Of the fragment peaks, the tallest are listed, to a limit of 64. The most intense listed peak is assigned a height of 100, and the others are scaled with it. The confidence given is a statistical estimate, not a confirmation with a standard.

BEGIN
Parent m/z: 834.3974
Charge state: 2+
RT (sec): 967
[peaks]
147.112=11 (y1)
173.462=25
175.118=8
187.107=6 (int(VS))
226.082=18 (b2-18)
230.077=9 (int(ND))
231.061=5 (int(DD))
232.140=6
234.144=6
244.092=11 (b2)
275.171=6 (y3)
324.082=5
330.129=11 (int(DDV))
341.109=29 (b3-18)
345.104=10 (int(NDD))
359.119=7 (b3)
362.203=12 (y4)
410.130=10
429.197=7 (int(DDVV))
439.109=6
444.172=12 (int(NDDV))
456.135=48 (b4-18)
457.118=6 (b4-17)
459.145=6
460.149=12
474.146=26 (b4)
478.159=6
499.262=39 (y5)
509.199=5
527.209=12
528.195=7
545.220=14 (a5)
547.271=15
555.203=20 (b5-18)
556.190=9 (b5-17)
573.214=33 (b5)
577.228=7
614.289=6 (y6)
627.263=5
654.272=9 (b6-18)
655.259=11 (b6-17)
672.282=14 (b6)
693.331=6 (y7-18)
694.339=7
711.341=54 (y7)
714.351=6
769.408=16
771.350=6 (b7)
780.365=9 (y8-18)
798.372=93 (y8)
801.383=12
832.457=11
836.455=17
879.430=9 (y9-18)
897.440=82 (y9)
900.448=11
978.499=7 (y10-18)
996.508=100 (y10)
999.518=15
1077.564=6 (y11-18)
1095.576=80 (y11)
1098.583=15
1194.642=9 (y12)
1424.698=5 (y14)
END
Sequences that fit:
* ENDDVVVVSPDHSGAK (confidence 0.99)
Modifications: none | Formula: C69H110N20O28 | Theoretical neutral mass: 1666.7798 Da | Error: +0.2 ppm | Intensity explained: 77% | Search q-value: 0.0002

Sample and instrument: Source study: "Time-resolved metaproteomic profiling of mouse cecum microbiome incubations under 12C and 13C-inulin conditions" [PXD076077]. The proteins underwent trypsin digestion. Instrument and fragmentation method: Orbitrap Fusion, HCD.